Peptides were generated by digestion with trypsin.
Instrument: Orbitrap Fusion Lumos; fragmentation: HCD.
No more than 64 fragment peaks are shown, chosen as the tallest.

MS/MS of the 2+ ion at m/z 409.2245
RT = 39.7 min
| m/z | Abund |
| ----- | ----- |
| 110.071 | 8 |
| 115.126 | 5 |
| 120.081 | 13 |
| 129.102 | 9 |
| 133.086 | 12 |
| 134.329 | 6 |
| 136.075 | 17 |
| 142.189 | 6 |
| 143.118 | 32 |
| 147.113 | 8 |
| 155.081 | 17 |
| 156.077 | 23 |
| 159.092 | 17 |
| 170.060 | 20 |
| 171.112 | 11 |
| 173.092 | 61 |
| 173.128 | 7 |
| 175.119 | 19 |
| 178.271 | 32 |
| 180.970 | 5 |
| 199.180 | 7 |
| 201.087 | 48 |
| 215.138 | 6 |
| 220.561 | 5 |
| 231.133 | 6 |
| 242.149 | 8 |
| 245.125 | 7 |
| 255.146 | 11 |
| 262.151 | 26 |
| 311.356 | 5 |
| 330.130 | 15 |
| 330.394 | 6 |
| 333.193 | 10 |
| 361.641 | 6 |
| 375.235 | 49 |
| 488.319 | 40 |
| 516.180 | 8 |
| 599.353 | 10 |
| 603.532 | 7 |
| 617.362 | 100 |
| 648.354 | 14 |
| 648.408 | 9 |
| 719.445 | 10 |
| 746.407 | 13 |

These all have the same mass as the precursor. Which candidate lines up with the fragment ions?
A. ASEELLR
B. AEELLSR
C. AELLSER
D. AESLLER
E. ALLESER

B fits best. b and y ions matched to peaks: 2 for A, 8 for B, 4 for C, 4 for D and 2 for E.

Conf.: 0.99
Identified fragments:
| m/z | ion |
|---|---|
| 617.362 | y5 |
| 173.092 | a2 |
| 375.235 | y3 |
| 201.087 | b2 |
| 488.319 | y4 |
| 262.151 | y2 |
| 175.119 | y1 |
| 330.130 | b3 |
| 746.407 | y6 |
| 599.353 | y5-18 |
| 245.125 | y2-17 |